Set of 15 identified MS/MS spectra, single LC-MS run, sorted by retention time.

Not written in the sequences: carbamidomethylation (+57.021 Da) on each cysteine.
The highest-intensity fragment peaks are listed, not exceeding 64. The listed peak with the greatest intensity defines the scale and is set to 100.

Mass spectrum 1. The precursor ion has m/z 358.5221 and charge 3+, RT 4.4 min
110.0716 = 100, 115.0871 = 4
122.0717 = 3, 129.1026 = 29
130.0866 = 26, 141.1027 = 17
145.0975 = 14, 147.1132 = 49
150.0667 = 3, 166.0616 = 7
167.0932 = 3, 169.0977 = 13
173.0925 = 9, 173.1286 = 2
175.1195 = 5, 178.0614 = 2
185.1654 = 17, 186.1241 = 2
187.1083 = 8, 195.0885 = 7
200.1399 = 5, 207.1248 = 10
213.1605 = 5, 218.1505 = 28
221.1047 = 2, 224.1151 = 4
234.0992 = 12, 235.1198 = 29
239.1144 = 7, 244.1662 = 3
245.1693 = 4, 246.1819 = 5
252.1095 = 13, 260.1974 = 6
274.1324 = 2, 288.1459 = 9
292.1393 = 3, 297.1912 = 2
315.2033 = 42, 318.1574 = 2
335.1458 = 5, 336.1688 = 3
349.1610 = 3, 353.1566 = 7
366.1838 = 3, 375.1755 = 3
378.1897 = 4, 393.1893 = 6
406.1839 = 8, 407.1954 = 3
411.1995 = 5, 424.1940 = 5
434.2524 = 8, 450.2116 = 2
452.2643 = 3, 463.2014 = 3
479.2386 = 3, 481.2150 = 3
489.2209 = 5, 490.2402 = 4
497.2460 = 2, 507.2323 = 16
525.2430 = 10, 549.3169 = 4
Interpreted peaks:
imm(H) 110.0716
y1-H2O 129.1026
y1-NH3 130.0866
int. PA-CO 141.1027
int. TA-CO 145.0975
y1 147.1132
int. GH-CO 167.0932
int. PA 169.0977
int. TA 173.0925
int. GH 195.0885
y2-H2O 200.1399
int. PH-CO 207.1248
y2 218.1505
int. HT-H2O 221.1047
a3 224.1151
b3-H2O 234.0992
int. PH 235.1198
int. HT 239.1144
b3 252.1095
y3-H2O 297.1912
y3 315.2033
int. TPH-H2O 318.1574
b4-H2O 335.1458
int. TPH 336.1688
b4 353.1566
b5-H2O 406.1839
int. HTAT 411.1995
b5 424.1940
y4-H2O 434.2524
y4 452.2643
a6 497.2460
b6-H2O 507.2323
b6 525.2430
y5 549.3169
Putative IDs:
- GGHTATPHPAK, 99%

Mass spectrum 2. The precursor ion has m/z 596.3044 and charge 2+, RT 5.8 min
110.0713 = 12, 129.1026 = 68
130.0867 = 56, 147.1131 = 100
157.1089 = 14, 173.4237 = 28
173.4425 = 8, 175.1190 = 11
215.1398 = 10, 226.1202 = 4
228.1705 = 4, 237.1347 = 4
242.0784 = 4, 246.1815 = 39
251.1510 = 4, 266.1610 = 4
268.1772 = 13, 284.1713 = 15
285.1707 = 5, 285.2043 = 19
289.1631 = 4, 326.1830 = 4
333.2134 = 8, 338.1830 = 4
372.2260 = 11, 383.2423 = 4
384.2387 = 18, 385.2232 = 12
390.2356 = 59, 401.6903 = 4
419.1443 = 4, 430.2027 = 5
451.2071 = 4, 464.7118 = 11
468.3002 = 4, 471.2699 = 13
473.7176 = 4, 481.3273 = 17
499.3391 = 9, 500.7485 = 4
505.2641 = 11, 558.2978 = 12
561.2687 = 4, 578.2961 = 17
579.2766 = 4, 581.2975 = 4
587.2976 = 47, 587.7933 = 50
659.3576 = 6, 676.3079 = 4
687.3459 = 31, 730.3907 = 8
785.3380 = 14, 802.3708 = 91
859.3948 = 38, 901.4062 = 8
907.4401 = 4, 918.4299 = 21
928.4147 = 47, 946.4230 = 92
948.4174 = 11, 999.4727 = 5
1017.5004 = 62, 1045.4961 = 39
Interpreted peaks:
y1-H2O 129.1026
y1-NH3 130.0867
y1 147.1131
y2-H2O 228.1705
y2 246.1815
b2 285.1707
y3 333.2134
y4-H2O 372.2260
b3 384.2387
y4 390.2356
b7++ 401.6903
int. SSED 419.1443
b8++ 430.2027
b9-H2O++ 464.7118
b4 471.2699
b9++ 473.7176
y5 505.2641
b5 558.2978
prec-H2O++ 587.2976
prec-NH3++ 587.7933
b6 687.3459
b7-NH3 785.3380
b7 802.3708
b8 859.3948
y9 907.4401
a9 918.4299
b9-H2O 928.4147
b9 946.4230
y10-H2O 1017.5004
b10 1045.4961
Putative IDs:
- RQVSSEDGSVK, 99%

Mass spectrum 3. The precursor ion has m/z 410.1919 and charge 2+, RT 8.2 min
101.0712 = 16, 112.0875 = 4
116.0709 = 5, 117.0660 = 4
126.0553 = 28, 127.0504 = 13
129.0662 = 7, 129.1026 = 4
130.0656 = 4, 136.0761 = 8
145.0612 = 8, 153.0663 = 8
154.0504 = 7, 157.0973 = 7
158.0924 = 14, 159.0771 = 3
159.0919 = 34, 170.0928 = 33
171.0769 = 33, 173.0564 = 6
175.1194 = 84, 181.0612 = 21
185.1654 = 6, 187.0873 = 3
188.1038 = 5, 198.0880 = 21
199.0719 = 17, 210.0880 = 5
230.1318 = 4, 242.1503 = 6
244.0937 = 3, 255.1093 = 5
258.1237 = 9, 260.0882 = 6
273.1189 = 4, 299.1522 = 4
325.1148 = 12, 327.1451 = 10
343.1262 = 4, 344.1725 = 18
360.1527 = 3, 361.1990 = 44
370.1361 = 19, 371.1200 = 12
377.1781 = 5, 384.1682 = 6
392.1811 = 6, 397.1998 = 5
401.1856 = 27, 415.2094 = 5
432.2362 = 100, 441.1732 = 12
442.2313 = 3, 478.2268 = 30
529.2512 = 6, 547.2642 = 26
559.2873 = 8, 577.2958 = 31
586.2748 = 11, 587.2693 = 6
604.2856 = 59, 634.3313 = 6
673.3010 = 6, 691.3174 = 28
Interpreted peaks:
a1 101.0712
imm(R-NH3) 112.0875
int. SG-CO 117.0660
int. SG-H2O 127.0504
int. SG 145.0612
y1-NH3 158.0924
imm(W) 159.0919
int. GD 173.0564
y1 175.1194
a2 188.1038
b2-H2O 198.0880
b2-NH3 199.0719
int. GDA 244.0937
b3-H2O 255.1093
int. AW 258.1237
int. SGD 260.0882
b3 273.1189
y2-NH3 344.1725
y2 361.1990
b4-H2O 370.1361
b4-NH3 371.1200
prec-H2O++ 401.1856
y3-NH3 415.2094
y3 432.2362
b5-H2O 441.1732
y4-H2O 529.2512
y4 547.2642
y5-H2O 586.2748
y5 604.2856
y6-H2O 673.3010
y6 691.3174
Putative IDs:
- QSGDAWR, 99%

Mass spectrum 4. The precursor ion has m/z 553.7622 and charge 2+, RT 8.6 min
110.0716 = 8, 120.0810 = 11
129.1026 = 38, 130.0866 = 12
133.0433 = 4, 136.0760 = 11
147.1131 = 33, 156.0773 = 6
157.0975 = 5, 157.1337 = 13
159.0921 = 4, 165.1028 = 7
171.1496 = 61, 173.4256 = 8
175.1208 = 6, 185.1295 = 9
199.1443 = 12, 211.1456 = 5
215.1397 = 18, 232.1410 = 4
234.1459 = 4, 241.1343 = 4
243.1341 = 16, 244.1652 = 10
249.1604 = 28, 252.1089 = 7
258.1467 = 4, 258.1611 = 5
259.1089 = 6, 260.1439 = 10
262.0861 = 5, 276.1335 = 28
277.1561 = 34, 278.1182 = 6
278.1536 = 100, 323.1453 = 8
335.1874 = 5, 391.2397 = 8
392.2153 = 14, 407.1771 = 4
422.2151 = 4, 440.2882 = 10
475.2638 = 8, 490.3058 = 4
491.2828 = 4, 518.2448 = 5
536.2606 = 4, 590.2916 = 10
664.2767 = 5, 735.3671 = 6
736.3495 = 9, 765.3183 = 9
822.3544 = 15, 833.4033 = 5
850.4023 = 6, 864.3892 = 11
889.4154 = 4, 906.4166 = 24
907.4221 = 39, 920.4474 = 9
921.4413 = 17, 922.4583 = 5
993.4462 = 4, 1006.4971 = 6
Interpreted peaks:
y1-H2O 129.1026
y1-NH3 130.0866
imm(C(cam)) 133.0433
y1 147.1131
a2 215.1397
b2 243.1341
y5 664.2767
y6 765.3183
y7 864.3892
y8 993.4462
Putative IDs:
- IEVTCENNK, 90%

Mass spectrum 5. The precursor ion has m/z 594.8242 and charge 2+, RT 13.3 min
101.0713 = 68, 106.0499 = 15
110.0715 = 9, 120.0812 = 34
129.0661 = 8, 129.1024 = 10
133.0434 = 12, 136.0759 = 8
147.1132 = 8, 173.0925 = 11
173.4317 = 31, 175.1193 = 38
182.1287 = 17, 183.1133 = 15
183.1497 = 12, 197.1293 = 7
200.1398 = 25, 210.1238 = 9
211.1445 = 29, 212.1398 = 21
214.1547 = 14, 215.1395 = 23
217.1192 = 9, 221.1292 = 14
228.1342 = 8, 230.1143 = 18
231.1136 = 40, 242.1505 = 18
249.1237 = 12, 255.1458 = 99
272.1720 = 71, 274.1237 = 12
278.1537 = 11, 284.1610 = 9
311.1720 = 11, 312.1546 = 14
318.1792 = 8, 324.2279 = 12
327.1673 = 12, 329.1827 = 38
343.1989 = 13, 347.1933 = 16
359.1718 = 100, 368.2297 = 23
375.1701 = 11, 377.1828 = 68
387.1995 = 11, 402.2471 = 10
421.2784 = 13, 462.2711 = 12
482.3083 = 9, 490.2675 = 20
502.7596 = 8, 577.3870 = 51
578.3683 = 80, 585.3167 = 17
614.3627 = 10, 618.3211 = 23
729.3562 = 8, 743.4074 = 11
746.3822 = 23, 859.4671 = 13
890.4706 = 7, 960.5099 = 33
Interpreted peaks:
imm(F) 120.0812
y1 175.1193
y3 387.1995
y8++ 502.7596
y5 614.3627
y6 743.4074
y7 890.4706
Putative IDs:
- IANFEVKPDR, 90%

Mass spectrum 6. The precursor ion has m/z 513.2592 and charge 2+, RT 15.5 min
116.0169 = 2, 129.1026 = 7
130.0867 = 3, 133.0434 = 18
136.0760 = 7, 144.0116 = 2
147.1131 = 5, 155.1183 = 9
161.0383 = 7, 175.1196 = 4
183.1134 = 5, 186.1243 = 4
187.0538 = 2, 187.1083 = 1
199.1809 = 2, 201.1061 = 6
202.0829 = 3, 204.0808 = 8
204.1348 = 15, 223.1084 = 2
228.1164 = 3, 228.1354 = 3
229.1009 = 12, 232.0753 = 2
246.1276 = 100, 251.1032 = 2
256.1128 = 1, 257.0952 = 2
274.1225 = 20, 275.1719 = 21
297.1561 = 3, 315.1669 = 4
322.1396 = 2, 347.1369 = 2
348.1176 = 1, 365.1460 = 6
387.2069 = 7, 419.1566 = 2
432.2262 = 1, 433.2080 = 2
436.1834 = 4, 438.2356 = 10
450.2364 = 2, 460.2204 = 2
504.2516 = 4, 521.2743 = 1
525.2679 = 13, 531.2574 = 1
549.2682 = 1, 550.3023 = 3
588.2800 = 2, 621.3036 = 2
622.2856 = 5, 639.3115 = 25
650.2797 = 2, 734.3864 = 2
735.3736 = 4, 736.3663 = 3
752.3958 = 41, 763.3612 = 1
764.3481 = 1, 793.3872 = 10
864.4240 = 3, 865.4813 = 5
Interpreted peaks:
y1-H2O 129.1026
y1-NH3 130.0867
a1 133.0434
imm(Y) 136.0760
y1 147.1131
y2-H2O 186.1243
y2-NH3 187.1083
int. NS 202.0829
y2 204.1348
int. SY-CO 223.1084
int. LN 228.1354
a2 246.1276
int. SY 251.1032
b2-H2O 256.1128
b2 274.1225
y3 275.1719
int. LNS-H2O 297.1561
int. LNS 315.1669
int. SYA 322.1396
int. NSY-H2O 347.1369
int. NSY 365.1460
b3 387.2069
int. NSYA 436.1834
y4 438.2356
prec-H2O++ 504.2516
y5 525.2679
b5 588.2800
y6-H2O 621.3036
y6-NH3 622.2856
y6 639.3115
y7-H2O 734.3864
y7-NH3 735.3736
y7 752.3958
y8 865.4813
Putative IDs:
- CLLNSYAGK, 99%

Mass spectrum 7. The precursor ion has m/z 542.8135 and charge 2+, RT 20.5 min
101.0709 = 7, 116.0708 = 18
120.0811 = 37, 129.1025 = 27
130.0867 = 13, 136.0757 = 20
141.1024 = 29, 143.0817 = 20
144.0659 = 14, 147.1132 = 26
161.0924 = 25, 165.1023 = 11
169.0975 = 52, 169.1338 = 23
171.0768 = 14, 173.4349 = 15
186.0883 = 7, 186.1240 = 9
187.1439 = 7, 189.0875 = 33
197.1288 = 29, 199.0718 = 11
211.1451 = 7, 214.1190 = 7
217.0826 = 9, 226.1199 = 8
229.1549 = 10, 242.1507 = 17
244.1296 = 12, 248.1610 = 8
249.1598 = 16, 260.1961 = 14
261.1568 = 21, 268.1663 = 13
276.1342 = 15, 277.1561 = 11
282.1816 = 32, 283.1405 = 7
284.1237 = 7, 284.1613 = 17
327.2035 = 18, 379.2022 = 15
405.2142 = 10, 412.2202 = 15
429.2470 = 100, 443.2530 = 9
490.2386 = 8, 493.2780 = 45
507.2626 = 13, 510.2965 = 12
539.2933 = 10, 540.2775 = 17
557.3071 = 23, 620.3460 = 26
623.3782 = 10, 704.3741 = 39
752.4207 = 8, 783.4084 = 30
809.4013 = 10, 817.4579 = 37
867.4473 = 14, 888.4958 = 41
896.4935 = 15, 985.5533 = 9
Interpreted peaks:
imm(Q) 101.0709
imm(F) 120.0811
y1-H2O 129.1025
y1-NH3 130.0867
int. PA-CO 141.1024
y1 147.1132
int. PA 169.0975
a2 169.1338
int. AN 186.0883
b2 197.1288
int. QP 226.1199
y2-NH3 244.1296
y2 261.1568
b3 268.1663
int. FQ 276.1342
int. PAL 282.1816
int. PAN 283.1405
y4-NH3 412.2202
y4 429.2470
y9++ 493.2780
y5-NH3 540.2775
y5 557.3071
y6 704.3741
y7 817.4579
y8 888.4958
y9 985.5533
Putative IDs:
- VPALFQPANK, 99%

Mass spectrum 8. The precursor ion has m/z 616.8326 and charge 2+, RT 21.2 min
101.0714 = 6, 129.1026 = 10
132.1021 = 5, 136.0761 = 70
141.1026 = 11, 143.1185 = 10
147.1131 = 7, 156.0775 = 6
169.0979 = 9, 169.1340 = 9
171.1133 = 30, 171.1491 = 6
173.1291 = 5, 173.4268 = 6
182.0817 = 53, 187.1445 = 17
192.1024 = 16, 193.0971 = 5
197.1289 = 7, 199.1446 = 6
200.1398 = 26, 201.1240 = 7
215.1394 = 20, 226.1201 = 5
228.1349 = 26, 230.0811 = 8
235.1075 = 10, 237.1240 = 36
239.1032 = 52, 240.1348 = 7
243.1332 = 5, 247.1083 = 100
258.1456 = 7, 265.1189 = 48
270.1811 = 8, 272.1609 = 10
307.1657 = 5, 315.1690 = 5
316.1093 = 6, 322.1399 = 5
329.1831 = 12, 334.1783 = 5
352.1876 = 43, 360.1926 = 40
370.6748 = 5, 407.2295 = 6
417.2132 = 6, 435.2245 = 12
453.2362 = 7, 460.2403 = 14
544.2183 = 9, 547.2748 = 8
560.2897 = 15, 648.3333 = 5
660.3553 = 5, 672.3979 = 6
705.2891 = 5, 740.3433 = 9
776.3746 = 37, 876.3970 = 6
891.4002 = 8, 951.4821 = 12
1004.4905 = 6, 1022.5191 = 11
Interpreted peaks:
y1-H2O 129.1026
y1 147.1131
y2-H2O 258.1456
y4 460.2403
y5 547.2748
y11++ 560.2897
y6 660.3553
y9 951.4821
y10 1022.5191
Putative IDs:
- IPAGSFLSPSEK, 90%

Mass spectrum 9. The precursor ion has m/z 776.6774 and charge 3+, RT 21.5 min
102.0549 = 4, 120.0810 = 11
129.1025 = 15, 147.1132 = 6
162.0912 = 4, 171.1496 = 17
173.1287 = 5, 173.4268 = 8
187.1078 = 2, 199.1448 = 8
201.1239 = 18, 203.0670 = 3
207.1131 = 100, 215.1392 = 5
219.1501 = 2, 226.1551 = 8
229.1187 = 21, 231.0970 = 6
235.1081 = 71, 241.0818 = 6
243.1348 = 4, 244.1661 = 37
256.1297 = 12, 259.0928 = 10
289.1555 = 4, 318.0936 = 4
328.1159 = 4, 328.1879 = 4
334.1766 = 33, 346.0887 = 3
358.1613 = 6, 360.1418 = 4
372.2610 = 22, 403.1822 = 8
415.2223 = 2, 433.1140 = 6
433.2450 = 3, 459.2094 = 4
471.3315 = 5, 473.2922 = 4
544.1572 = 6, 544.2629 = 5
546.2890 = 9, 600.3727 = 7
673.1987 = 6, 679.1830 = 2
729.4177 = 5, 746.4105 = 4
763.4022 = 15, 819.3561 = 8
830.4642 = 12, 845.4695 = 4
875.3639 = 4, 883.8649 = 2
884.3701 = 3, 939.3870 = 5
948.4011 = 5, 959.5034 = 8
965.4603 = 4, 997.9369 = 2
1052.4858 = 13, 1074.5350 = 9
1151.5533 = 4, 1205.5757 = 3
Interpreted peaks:
imm(E) 102.0549
imm(F) 120.0810
y1-H2O 129.1025
y1 147.1132
int. VV-CO 171.1496
int. VV 199.1448
int. VE-CO 201.1239
int. SD 203.0670
a2 207.1131
y2-H2O 226.1551
int. VE 229.1187
int. ET 231.0970
b2 235.1081
int. EE-H2O 241.0818
y2 244.1661
int. EE 259.0928
int. SDD 318.0936
int. VVE 328.1879
b3 334.1766
int. DDD 346.0887
int. VEE 358.1613
int. ETE 360.1418
y3 372.2610
b4 433.2450
int. TEEV 459.2094
y4 471.3315
y5 600.3727
y6 729.4177
y7 830.4642
y15++ 883.8649
y15++ M+1 884.3701
y16-H2O++ 939.3870
y8 959.5034
y9 1074.5350
y10 1205.5757
Putative IDs:
- SFVVEESDDDMDETEEVKPK, 99%

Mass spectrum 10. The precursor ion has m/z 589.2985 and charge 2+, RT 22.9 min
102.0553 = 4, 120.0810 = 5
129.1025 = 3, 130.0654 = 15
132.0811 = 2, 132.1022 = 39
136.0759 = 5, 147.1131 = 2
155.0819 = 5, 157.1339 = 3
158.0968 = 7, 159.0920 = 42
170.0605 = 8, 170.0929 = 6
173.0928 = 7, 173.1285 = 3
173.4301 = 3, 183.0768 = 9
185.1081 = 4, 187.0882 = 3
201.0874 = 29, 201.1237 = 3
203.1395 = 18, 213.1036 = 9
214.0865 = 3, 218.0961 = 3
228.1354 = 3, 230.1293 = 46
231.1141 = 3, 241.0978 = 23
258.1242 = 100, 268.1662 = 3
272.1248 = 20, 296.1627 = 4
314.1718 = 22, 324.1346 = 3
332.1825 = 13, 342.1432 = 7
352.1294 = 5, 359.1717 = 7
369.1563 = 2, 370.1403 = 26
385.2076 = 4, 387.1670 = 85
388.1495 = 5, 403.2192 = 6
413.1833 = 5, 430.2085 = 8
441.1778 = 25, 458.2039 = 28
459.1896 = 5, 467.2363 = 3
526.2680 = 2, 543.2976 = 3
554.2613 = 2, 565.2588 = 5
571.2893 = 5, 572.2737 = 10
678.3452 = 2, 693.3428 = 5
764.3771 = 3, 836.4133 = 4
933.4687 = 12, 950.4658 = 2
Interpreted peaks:
y1-H2O 129.1025
y1 147.1131
imm(W) 159.0920
b2 228.1354
b4-H2O 467.2363
b5-H2O 554.2613
b5 572.2737
y7 693.3428
y8 764.3771
y9 950.4658
Putative IDs:
- LNWASLSSGDK, 90%

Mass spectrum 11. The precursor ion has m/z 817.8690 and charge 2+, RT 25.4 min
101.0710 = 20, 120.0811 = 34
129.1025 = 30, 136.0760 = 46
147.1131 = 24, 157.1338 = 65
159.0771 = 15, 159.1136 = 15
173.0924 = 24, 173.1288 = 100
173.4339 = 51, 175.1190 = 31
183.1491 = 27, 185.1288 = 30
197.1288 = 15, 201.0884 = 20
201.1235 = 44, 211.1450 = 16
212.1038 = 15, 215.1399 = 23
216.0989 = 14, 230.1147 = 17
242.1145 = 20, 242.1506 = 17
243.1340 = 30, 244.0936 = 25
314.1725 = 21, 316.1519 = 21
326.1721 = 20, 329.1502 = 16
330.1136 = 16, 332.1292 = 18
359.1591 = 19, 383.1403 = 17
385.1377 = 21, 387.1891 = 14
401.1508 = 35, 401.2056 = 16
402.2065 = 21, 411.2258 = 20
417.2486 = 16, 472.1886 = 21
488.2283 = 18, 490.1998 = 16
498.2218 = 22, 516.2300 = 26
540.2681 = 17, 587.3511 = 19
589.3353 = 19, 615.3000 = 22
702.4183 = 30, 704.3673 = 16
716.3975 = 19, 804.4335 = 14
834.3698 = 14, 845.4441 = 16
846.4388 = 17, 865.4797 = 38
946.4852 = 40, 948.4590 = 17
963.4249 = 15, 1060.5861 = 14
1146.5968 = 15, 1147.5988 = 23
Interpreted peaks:
y1-H2O 129.1025
imm(Y) 136.0760
y1 147.1131
a2 157.1338
b2 185.1288
b3 314.1725
y3 411.2258
y4 540.2681
y6 834.3698
y7 963.4249
Putative IDs:
- AIEASAEEYMETYK, 99%

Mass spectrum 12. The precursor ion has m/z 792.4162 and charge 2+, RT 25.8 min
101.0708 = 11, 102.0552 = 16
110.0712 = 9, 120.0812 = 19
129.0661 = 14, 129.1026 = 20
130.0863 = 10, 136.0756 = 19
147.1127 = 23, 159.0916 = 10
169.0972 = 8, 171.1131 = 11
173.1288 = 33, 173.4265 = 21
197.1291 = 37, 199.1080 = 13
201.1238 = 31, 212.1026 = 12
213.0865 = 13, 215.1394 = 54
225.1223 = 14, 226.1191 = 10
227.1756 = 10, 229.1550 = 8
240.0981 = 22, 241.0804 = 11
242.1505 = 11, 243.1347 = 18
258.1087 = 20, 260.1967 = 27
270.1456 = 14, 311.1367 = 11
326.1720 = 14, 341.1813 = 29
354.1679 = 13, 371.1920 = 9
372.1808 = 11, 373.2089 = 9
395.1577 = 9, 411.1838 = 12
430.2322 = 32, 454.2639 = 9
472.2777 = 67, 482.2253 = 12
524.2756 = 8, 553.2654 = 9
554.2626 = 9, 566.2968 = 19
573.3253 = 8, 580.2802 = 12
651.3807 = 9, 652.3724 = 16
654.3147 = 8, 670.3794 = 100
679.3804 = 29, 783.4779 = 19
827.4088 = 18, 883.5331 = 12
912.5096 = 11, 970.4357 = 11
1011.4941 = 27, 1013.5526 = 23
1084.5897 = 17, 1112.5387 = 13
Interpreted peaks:
imm(Q) 101.0708
a1 102.0552
y1-H2O 129.1026
y1-NH3 130.0863
y1 147.1127
int. PT-CO 171.1131
int. PT 199.1080
int. PD 213.0865
a2 215.1394
b2-H2O 225.1223
int. EQ-H2O 240.0981
b2 243.1347
int. EQ 258.1087
y2 260.1967
int. PDL 326.1720
b3-H2O 354.1679
int. IEQ 371.1920
b3 372.1808
y4-H2O 454.2639
y4 472.2777
b4-H2O 482.2253
int. PTPDL 524.2756
b5-H2O 553.2654
y5 573.3253
y6-H2O 652.3724
b6-H2O 654.3147
y6 670.3794
y8 912.5096
b9 1011.4941
y9 1013.5526
y10 1084.5897
b10 1112.5387
Putative IDs:
- EIEQATEIPTPDLK, 99%

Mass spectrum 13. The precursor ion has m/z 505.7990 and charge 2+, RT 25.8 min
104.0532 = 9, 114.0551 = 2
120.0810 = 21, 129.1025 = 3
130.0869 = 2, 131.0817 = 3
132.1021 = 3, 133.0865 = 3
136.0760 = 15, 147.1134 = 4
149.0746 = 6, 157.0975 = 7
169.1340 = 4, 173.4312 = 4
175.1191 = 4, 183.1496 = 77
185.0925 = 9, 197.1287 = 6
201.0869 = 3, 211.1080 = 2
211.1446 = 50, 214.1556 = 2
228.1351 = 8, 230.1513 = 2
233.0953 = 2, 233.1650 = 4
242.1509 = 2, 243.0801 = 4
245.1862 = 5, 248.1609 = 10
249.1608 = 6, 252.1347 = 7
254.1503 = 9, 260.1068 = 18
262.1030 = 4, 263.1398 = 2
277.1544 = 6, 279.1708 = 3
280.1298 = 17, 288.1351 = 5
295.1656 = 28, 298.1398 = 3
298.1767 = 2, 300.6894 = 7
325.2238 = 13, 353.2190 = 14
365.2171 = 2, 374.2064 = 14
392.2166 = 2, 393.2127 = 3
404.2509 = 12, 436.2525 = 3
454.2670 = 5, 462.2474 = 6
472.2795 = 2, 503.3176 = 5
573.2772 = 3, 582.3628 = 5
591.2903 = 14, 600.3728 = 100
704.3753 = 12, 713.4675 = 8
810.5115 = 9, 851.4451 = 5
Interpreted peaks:
b1 114.0551
y1-H2O 129.1025
y1-NH3 130.0869
y1 147.1134
b2 201.0869
y2-H2O 230.1513
y2 248.1609
int. PVG 254.1503
b3-H2O 280.1298
b3 298.1398
int. SPI 298.1767
y6++ 300.6894
int. PVGV 353.2190
b4-H2O 393.2127
y4 404.2509
int. PVGVT 454.2670
y5 503.3176
y6-H2O 582.3628
y6 600.3728
y8 810.5115
Putative IDs:
- (ac)-ASPIPVGVTK, 99%

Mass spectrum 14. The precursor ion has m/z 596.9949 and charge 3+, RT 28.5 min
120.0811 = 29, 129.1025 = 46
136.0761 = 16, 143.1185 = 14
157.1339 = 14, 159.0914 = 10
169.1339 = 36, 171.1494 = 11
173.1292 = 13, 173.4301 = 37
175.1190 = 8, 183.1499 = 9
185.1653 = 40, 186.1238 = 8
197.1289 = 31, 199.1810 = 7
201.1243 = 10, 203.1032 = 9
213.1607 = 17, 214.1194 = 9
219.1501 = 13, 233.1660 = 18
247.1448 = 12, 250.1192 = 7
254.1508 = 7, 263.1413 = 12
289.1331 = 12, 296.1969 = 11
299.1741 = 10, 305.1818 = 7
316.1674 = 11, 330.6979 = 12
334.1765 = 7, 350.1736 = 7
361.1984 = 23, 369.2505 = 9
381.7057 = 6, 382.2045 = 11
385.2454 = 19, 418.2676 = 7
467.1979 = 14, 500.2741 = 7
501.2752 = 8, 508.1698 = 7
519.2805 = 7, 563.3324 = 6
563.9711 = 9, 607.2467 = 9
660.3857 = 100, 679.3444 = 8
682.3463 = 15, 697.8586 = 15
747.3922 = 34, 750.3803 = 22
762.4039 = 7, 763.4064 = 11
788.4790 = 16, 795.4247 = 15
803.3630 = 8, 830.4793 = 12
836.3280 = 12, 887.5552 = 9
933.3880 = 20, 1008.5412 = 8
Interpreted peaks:
imm(F) 120.0811
imm(Y) 136.0761
a2 169.1339
y1 175.1190
b2 197.1289
b3 296.1969
y5++ 330.6979
int. NYDD 508.1698
y4 563.3324
y14+++ 563.9711
y5 660.3857
y11++ 697.8586
y12++ 747.3922
y6 788.4790
y7 887.5552
Putative IDs:
- VPVVNYDDVKPFIQR, 99%

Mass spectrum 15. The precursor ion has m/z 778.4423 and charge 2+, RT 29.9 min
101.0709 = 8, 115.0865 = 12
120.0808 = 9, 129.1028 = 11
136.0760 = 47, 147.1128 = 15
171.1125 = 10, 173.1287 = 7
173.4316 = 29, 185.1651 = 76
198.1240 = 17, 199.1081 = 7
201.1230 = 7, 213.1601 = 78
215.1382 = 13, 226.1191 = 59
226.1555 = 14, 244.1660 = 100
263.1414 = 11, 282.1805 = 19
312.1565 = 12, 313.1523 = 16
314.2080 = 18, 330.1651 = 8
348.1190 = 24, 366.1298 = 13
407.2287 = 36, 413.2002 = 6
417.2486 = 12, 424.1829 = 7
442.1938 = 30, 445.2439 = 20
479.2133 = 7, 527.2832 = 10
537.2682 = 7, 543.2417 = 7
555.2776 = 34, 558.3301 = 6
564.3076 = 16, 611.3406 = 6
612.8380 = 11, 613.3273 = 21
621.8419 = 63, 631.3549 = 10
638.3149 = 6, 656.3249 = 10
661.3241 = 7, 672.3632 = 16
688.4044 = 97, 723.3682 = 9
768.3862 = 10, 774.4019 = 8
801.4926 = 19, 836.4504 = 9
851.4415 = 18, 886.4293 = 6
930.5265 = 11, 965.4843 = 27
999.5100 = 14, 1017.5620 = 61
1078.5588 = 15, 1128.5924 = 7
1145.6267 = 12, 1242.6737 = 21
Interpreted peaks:
imm(Q) 101.0709
y1-H2O 129.1028
imm(Y) 136.0760
y1 147.1128
int. TP-CO 171.1125
a2 185.1651
int. PQ-CO 198.1240
int. TP 199.1081
b2 213.1601
int. IT 215.1382
int. PQ 226.1191
y2-H2O 226.1555
y2 244.1660
int. IPA 282.1805
int. SEI-H2O 312.1565
int. PQS 313.1523
b3 314.2080
int. SEI 330.1651
y3 407.2287
int. PQSE 442.1938
int. PALY 445.2439
int. PQSEI 555.2776
y10-H2O++ 564.3076
y11-H2O++ 612.8380
y11-NH3++ 613.3273
y11++ 621.8419
y12++ 672.3632
y6 688.4044
y7 801.4926
y8 930.5265
y9 1017.5620
y10-NH3 1128.5924
y10 1145.6267
y11 1242.6737
Putative IDs:
- VITPQSEIPALYPK, 99%

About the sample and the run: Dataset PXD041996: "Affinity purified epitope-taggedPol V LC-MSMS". Sample: Arabidopsis thaliana. The sample: strain: T87 cell line; material: cultured cells; genotype: stably expressing 3xFLAG-10xHis-NRPE1 and GFP; extract: anti-FLAG affinity purified Pol V complex; medium: JPL3 medium. Digested with trypsin. The peptide ions were fragmented by HCD; the mass spectrometer was Q Exactive.